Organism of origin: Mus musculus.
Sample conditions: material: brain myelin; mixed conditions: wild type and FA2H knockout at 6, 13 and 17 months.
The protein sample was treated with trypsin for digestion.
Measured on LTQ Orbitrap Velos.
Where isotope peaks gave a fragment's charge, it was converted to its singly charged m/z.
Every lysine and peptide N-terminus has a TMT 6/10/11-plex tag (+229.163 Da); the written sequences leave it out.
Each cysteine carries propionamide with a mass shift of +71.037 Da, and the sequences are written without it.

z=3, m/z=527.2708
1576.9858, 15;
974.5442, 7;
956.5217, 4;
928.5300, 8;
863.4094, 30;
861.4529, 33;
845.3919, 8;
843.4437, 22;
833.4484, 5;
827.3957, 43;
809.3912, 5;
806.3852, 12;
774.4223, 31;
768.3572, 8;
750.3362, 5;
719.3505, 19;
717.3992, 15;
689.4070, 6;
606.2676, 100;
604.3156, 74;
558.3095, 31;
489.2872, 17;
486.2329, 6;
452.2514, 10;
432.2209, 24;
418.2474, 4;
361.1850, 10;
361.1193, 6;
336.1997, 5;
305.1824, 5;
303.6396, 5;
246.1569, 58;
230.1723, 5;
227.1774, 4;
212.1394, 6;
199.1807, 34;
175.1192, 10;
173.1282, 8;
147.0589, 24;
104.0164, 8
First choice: TSAS[+27.9949]IGSLCADAR (strong)
Modifications: formylation on S4; Formula: C61[13C]4H111N18[15N]O24S; Theoretical neutral mass: 1578.7875 Da; Error: +2.0 ppm; Bonds covered: 11 of 12; Source protein: Myelin proteolipid protein (Plp1, P60202); Position in protein: 193-205; Organism: Mus musculus; Residues the ladder does not order: T1-S2
Peak assignments: 175.1192 y1, 246.1569 y2, 361.1850 y3, 432.2209 y4, 606.2676 y5, 303.6396 y5^2, 719.3505 y6, 806.3852 y7, 863.4094 y8, 418.2474 b2, 489.2872 b3, 604.3156 b4, 717.3992 b5, 774.4223 b6, 861.4529 b7, 974.5442 b8, 845.3919 y8-18, 843.4437 b7-18, 956.5217 b8-18, 689.4070 a5, 361.1193 CAD internal, 230.1723 intact tag